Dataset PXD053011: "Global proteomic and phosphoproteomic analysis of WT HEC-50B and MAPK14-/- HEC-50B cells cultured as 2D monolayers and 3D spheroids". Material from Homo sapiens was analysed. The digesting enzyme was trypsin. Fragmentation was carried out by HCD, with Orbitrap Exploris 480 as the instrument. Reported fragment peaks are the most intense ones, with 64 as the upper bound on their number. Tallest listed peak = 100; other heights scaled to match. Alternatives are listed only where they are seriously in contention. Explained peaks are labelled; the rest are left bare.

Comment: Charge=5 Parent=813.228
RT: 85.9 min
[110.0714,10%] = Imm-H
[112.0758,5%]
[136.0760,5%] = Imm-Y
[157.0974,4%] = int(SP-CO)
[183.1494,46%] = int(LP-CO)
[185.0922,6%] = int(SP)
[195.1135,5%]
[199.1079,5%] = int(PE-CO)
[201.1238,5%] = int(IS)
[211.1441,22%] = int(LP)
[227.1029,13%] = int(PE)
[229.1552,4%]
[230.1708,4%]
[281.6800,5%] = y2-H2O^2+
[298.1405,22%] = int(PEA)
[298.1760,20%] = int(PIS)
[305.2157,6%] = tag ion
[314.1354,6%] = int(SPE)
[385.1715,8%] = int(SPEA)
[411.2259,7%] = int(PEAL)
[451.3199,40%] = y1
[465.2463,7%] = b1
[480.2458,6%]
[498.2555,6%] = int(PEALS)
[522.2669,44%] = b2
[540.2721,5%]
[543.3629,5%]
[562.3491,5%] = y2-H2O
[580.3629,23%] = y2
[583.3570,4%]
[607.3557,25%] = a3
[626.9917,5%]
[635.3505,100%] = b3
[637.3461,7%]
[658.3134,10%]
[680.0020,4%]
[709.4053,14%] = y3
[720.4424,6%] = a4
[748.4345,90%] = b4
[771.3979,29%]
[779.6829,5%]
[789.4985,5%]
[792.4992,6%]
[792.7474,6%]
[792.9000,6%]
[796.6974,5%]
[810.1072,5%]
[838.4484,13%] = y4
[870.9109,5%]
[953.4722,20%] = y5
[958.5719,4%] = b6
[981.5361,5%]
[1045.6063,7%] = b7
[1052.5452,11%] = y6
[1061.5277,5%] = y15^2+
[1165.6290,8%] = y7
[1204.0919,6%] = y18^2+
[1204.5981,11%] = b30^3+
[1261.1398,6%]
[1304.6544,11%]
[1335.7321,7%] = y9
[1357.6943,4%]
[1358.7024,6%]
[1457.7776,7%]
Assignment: (+304.21)-C(+57.02)GLLPISPEALSLGEVAYHDYHGILVDEEEK(+304.21) (confidence 0.99)
Chemical formula: C170[13C]14H287N39[15N]4O57S
Intensity explained: 78%
Bonds covered: 16 of 30
Protein: Alpha-adducin (ADD1, P35611)
Position in protein: 253-283
Organism: Homo sapiens
Precursor neutral mass: 4061.104 Da
Order taken from the database: P5-I6, P8-L13, G14-V16, A17-H22, G23-I24